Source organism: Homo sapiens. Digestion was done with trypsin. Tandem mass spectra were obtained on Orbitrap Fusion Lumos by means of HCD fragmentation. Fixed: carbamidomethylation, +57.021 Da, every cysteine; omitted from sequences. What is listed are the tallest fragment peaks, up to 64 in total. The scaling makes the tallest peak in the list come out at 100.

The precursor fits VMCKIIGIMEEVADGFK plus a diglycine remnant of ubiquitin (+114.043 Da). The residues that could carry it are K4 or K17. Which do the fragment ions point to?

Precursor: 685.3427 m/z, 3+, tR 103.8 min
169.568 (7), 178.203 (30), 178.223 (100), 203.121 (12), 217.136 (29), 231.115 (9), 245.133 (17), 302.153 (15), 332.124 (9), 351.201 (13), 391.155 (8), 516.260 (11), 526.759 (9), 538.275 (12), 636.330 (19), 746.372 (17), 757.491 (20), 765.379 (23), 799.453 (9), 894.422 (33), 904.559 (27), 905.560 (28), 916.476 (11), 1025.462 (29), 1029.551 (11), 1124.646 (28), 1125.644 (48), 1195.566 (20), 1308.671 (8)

K4 is the modified position, so the peptide reads VMCK[+114.0429]IIGIMEEVADGFK. The ions y7+ at 765.379, y8+ at 894.422 and y9+ at 1025.462 fit K4 and not K17.

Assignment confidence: 99%
Ion assignments: 894.422: y8+, 1025.462: y9+, 765.379: y7+, 1195.566: y11+, 636.330: y6+, 746.372: b5+, 351.201: y3+, 203.121: a2+, 1029.551: b8+, 516.260: internal CK[+114.0429]I, 916.476: b7+, 231.115: b2+, 1308.671: y12+
Probably co-isolated: MLGYFSLVGLLR [z=2] - 245.133: b2+, 302.153: b3+, 757.491: y7+, 904.559: y8+, 1124.646: y10+